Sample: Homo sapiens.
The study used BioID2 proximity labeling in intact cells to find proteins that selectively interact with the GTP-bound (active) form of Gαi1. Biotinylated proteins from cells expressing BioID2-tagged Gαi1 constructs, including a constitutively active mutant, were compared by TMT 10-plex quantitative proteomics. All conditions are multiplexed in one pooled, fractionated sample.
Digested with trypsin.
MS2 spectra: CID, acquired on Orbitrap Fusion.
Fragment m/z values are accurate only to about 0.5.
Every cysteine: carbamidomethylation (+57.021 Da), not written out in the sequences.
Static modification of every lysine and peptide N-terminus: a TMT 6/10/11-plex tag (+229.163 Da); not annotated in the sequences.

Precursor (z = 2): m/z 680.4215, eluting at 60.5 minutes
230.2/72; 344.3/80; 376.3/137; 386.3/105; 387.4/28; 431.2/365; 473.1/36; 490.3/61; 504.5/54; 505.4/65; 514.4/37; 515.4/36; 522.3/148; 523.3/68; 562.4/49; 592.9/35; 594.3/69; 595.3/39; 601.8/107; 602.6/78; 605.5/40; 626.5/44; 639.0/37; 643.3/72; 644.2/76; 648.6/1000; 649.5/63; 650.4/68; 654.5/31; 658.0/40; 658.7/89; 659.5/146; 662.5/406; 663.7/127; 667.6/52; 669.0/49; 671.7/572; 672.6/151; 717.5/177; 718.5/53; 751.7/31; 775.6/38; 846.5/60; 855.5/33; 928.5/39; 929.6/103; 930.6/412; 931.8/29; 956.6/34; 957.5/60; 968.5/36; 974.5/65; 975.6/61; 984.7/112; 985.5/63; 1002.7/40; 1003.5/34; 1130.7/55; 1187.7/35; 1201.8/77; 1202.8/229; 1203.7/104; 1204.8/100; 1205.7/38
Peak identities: 376.3 y1; 505.4 y2; 717.5 y4; 846.5 y5; 974.5 y6; 386.3 b1; 514.4 b2; 643.3 b3; 855.5 b5; 984.7 b6; 957.5 y6-NH3; 671.7 parent-H2O++; 387.4 b1 isotope; 718.5 y4 isotope; 985.5 b6 isotope
Putative peptide: RQEVLEK
Assignment confidence: high
Modified residues: only the fixed ones | Molecular formula: C54[13C]8H108N14[15N]2O17 | Monoisotopic mass: 1358.8287 Da | Precursor mass error: -0.2 ppm | Bond coverage: 5 of 6 | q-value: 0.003 | Protein match: RNA-binding protein 27 (RBM27, Q9P2N5) | Location: 830-836 | Species: Homo sapiens | Neutral mass: 1358.828 Da